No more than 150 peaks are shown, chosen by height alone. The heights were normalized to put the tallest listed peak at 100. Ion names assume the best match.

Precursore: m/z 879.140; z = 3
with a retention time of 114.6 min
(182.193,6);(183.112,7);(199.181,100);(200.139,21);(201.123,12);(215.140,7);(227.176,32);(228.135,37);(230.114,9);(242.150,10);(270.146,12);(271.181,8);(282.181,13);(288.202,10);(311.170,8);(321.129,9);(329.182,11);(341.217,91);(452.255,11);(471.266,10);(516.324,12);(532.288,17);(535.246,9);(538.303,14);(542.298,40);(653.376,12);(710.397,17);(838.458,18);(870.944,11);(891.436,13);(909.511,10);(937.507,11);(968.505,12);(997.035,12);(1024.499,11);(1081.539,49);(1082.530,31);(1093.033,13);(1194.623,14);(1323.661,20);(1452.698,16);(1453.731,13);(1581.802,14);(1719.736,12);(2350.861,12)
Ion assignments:
288.202: y2 +LR
516.324: y4 +EV
653.376: y5 +H
710.397: y6 +G
838.458: y7 +Q
1081.539: y9 +NE
1194.623: y10 +I
1323.661: y11 +E
1452.698: y12 +E
891.436: y15^2+ +SLQ[Deamidated]
227.176: b2 +II
341.217: b3 +N
271.181: y2-NH3
199.181: a2
183.112: int(LS-H2O)
200.139: int(IN-CO)
201.123: int(LS)
215.140: int(LT)
228.135: int(IN)
311.170: int(NLT-H2O)
329.182: int(NLT)
Matches:
  IINLTSVLSLQ[Deamidated]EEINEQGHEVLR: high, 90%
  IINLTSVLSLQEEINEQGHEVLR selected as M+1: very low, 10%
A deamidated peptide is hard to tell from a heavier isotope of the unmodified one.
Mods: deamidation on Q11
Molecular formula: C114H191N31O40
Calculated monoisotopic mass: 2634.3865 Da
Cleavages seen: 12 of 22
Protein: DNA mismatch repair protein Mlh1 (MLH1, P40692)
Location: 500-522
Neutral mass: 2634.398 Da

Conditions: The sample derives from Homo sapiens. Sample details: material: cultured cells; fraction: HILIC fraction 8. Protease for the digest: trypsin. Fragmentation used: HCD.